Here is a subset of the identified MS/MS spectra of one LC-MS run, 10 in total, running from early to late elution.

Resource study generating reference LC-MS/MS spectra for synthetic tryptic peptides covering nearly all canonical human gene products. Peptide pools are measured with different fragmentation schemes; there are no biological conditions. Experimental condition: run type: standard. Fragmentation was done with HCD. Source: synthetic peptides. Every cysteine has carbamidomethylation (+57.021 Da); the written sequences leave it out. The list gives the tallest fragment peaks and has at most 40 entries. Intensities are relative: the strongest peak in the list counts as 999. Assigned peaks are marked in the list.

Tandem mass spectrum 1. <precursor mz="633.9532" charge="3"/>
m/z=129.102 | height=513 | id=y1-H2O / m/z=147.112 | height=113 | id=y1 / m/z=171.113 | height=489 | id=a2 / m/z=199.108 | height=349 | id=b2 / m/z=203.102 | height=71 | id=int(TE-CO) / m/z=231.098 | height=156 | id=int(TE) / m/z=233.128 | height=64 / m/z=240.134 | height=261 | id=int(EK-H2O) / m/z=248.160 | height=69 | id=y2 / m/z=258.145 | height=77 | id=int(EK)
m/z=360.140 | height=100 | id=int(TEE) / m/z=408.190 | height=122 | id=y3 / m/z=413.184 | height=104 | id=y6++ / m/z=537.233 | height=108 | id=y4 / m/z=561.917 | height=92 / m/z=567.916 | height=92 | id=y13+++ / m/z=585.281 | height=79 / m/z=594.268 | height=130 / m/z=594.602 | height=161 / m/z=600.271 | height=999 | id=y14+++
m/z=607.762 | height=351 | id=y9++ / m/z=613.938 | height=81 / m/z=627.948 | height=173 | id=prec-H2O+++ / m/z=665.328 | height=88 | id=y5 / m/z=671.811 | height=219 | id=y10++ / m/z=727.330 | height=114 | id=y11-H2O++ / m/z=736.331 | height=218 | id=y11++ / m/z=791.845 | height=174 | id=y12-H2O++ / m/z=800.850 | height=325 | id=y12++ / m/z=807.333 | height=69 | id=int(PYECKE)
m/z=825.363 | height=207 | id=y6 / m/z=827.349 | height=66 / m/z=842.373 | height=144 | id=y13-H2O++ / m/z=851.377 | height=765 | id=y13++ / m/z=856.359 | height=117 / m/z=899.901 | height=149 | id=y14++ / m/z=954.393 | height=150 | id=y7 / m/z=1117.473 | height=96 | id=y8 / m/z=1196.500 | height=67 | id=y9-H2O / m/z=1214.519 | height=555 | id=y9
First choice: TPTEEKPYECKECTK (confident)
Chemical formula: C79H126N20O30S2
Calculated monoisotopic mass: 1898.8390 Da
Share of listed intensity explained: 90%
Observed mass: 1898.838 Da
Order not shown by the fragments: none

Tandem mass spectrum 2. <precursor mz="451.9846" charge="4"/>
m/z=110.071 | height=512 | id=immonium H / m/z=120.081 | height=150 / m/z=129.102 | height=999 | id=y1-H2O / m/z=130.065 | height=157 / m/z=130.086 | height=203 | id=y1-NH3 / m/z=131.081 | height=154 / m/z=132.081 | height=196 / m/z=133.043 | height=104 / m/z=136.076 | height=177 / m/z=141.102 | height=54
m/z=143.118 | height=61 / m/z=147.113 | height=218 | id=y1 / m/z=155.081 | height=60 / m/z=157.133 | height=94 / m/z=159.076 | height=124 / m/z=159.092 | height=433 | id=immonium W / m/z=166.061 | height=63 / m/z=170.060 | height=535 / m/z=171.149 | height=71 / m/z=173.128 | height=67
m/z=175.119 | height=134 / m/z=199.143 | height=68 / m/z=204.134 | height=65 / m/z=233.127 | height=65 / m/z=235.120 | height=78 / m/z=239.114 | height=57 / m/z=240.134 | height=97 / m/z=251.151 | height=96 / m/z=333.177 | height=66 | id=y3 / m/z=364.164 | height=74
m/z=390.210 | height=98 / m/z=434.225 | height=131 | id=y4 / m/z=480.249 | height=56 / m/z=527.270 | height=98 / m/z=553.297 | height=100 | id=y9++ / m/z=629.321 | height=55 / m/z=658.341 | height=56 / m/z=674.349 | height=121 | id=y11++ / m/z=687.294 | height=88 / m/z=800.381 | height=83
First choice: WSALNQHQRLHTGEK (fairly confident)
Chemical formula: C78H121N27O23
Calculated monoisotopic mass: 1803.9129 Da
Share of listed intensity explained: 45%
Observed mass: 1803.909 Da
Order not shown by the fragments: W1-L4, N5-Q6, H7-H11, G13-E14

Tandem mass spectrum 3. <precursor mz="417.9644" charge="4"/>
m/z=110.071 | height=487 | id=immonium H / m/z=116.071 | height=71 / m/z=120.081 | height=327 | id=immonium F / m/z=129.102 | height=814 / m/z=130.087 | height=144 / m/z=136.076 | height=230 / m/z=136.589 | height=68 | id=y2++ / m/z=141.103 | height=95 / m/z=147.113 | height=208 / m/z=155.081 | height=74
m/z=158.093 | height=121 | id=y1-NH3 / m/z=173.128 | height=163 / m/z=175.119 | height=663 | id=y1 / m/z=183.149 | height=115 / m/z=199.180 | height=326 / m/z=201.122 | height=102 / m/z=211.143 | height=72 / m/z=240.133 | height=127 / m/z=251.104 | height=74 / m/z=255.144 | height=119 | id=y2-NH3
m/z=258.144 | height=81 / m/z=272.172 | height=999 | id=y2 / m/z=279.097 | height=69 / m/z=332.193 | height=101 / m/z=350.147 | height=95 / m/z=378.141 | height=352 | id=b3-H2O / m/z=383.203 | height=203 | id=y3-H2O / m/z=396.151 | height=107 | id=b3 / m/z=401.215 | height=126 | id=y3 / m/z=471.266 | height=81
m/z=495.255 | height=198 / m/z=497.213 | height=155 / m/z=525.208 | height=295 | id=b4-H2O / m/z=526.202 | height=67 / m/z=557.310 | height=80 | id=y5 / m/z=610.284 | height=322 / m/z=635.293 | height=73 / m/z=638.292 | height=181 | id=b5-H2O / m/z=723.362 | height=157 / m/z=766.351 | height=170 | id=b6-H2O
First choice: EEHFIQKAEGVEPR (fairly confident)
Chemical formula: C73H113N21O24
Calculated monoisotopic mass: 1667.8267 Da
Share of listed intensity explained: 52%
Observed mass: 1667.828 Da
Order not shown by the fragments: E1-H3, F4-E9, G10-V11

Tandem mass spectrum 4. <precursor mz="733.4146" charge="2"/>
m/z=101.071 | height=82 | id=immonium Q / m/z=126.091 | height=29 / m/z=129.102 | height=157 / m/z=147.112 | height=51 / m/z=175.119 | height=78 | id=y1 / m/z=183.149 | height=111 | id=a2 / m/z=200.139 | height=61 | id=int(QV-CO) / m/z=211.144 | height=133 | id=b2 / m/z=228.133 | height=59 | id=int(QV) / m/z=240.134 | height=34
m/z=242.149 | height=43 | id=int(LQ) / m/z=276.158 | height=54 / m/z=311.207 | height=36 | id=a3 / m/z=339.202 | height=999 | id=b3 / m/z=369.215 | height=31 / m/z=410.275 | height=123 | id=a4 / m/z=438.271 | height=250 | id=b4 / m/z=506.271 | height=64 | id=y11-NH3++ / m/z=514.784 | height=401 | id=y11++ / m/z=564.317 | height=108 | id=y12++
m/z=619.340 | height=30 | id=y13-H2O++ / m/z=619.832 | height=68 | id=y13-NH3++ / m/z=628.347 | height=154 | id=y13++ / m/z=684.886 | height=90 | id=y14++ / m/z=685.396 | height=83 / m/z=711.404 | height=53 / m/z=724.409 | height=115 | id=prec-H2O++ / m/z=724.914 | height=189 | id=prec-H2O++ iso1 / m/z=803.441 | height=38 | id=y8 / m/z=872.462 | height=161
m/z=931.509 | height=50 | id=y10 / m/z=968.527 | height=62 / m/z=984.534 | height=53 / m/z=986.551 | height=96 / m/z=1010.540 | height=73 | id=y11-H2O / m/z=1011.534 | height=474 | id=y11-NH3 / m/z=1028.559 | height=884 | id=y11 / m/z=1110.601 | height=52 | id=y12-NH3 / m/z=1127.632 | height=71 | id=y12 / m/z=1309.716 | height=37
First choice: PLQVPGASAAAARTR (confident)
Chemical formula: C62H108N22O19
Calculated monoisotopic mass: 1464.8161 Da
Share of listed intensity explained: 84%
Observed mass: 1464.815 Da
Order not shown by the fragments: G6-A7, S8-T14

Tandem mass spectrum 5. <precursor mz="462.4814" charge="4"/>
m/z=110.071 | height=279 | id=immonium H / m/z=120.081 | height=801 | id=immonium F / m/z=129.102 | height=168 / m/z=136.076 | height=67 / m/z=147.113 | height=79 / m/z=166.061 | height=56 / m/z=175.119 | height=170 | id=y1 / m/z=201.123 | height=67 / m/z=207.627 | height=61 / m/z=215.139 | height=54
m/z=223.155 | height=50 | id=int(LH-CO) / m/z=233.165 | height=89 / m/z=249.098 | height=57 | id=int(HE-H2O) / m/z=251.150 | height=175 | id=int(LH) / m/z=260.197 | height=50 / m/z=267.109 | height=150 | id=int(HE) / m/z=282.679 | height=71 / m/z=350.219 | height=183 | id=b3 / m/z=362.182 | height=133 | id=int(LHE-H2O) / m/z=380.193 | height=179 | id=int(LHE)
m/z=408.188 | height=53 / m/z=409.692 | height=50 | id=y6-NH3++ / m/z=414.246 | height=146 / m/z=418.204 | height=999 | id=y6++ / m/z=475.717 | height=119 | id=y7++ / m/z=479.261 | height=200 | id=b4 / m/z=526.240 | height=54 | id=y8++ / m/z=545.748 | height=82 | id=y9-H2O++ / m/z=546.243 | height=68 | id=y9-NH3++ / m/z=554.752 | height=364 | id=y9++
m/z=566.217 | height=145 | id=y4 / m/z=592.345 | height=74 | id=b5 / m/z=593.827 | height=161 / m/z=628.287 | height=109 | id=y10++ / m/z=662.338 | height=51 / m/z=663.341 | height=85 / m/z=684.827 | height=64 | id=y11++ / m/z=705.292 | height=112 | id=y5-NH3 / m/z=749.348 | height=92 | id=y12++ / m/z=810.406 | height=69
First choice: VLHELFGTDIRCCAR (confident)
Chemical formula: C78H127N25O23S2
Calculated monoisotopic mass: 1845.8978 Da
Share of listed intensity explained: 78%
Observed mass: 1845.896 Da
Order not shown by the fragments: V1-H3, I10-R11, C12-A14

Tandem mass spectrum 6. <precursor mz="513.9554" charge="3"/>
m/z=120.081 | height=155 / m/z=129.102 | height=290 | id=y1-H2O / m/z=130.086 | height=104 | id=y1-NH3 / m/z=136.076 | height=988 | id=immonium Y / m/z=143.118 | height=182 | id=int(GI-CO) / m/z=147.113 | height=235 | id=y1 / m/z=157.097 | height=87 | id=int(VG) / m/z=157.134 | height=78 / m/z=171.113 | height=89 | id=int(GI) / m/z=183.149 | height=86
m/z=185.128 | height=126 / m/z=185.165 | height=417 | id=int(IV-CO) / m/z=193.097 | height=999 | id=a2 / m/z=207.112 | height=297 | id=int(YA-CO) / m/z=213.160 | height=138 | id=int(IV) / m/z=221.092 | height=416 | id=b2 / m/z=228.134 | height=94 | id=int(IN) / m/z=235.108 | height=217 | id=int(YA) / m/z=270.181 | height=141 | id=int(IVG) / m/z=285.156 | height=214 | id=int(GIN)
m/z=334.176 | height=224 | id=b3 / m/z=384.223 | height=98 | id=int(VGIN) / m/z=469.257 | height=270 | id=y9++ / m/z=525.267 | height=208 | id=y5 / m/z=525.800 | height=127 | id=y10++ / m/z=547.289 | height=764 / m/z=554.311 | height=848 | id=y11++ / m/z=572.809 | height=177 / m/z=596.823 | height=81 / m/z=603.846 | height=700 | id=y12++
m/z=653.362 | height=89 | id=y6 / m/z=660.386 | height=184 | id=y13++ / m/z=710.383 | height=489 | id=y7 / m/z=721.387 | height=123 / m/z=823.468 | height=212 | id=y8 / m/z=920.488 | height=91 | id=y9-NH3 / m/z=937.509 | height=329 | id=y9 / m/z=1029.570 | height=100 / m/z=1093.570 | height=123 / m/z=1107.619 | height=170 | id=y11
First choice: GYIVGINLGKGSYAK (confident)
Chemical formula: C71H114N18O20
Calculated monoisotopic mass: 1538.8457 Da
Share of listed intensity explained: 83%
Observed mass: 1538.844 Da
Order not shown by the fragments: G1-Y2, G11-A14

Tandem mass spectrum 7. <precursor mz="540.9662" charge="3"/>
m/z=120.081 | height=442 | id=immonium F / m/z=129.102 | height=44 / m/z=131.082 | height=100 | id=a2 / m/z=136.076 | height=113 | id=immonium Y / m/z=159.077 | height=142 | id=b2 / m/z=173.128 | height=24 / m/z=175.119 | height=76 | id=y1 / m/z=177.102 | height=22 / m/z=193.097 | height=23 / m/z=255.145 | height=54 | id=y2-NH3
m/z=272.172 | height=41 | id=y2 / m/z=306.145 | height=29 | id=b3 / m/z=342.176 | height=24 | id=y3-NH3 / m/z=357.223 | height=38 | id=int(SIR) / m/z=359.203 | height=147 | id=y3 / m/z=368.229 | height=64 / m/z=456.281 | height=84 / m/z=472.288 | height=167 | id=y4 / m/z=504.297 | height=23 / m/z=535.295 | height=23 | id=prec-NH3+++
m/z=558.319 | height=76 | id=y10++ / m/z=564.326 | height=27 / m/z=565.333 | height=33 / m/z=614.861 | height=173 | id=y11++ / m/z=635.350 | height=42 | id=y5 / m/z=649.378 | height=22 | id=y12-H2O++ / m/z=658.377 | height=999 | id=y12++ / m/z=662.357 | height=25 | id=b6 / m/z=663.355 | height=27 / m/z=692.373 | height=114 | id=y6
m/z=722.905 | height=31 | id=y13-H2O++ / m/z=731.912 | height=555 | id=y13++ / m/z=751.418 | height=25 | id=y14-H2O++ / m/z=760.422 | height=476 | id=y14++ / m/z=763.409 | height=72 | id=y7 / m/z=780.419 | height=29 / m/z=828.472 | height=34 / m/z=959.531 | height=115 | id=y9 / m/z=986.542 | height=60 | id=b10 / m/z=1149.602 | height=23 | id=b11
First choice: TGFSIRPVAGYLSPR (confident)
Chemical formula: C74H117N21O20
Calculated monoisotopic mass: 1619.8784 Da
Share of listed intensity explained: 91%
Observed mass: 1619.877 Da
Order not shown by the fragments: P7-V8

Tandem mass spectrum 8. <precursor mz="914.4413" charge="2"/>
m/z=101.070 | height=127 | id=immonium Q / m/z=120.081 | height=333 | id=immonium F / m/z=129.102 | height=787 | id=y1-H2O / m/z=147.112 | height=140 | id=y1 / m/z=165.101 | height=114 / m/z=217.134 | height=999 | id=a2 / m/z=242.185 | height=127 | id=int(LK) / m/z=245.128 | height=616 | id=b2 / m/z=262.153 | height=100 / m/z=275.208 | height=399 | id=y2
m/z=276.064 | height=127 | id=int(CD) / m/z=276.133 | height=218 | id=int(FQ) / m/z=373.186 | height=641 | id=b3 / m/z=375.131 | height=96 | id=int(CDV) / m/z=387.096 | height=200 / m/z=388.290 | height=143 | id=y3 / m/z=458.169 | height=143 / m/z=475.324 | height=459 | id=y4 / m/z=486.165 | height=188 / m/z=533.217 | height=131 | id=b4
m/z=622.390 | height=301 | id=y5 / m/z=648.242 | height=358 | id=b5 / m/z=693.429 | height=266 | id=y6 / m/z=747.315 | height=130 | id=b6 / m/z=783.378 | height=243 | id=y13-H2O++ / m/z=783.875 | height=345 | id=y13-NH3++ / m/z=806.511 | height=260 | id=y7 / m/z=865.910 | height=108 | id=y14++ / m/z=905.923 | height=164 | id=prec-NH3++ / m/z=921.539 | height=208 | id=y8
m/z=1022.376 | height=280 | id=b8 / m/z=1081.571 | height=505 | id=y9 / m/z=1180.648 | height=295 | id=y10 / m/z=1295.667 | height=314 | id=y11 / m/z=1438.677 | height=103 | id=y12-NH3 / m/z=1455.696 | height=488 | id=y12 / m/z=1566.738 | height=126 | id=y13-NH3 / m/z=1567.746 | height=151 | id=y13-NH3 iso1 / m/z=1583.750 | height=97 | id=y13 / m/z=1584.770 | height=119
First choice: PFQCDVCDLAFSLKK (confident)
Chemical formula: C81H126N20O24S2
Calculated monoisotopic mass: 1826.8695 Da
Share of listed intensity explained: 92%
Observed mass: 1826.868 Da
Order not shown by the fragments: none

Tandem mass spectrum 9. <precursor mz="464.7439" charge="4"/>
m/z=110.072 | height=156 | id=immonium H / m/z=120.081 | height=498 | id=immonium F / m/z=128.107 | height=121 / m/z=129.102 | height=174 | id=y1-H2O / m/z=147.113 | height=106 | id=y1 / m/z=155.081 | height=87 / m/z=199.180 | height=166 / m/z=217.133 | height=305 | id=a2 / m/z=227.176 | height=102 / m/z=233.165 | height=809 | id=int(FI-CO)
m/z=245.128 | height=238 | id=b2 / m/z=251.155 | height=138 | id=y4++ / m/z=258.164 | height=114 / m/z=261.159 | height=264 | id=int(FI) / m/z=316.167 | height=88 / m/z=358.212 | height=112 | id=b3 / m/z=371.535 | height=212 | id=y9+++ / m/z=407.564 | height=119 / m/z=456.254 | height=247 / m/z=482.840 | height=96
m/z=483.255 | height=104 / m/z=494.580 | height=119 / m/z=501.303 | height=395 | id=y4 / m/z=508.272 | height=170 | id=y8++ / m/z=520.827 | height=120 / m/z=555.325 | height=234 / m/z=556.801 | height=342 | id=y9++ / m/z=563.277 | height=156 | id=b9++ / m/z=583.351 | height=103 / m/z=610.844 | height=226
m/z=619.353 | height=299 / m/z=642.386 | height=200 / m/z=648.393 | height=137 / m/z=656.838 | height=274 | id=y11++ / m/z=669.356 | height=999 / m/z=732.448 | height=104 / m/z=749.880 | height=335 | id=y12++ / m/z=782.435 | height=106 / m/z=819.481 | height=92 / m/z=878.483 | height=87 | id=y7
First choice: PFIWAEPHFMVPKEK (confident)
Chemical formula: C91H130N20O20S
Calculated monoisotopic mass: 1854.9491 Da
Share of listed intensity explained: 54%
Observed mass: 1854.946 Da
Order not shown by the fragments: P1-F2, A5-E6, M10-V11, P12-E14

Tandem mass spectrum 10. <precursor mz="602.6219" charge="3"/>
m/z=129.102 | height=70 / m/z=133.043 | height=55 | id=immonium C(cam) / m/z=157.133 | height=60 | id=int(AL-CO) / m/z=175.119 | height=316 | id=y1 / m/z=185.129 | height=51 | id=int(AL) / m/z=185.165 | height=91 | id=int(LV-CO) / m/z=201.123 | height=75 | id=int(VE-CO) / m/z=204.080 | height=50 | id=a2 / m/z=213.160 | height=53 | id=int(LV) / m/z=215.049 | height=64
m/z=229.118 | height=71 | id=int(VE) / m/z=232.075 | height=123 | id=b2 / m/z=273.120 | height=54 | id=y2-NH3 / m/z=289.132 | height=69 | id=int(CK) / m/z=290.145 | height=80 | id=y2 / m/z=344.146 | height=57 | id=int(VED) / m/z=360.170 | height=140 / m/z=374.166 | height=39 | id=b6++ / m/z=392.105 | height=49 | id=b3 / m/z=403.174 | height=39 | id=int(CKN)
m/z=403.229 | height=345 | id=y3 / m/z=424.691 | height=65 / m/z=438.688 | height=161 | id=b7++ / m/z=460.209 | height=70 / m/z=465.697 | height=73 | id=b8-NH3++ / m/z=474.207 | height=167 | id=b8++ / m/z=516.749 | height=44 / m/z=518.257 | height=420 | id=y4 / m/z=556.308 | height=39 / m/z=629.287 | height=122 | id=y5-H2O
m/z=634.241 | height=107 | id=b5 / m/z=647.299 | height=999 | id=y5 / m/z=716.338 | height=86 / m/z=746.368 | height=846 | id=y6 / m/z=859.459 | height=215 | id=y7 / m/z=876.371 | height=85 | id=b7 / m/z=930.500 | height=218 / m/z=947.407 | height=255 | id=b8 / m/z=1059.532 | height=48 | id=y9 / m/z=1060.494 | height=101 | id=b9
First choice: ACCKNLEALVEDIDR (confident)
Chemical formula: C73H124N22O27S2
Calculated monoisotopic mass: 1804.8448 Da
Share of listed intensity explained: 87%
Observed mass: 1804.844 Da
Order not shown by the fragments: A1-C2, K4-N5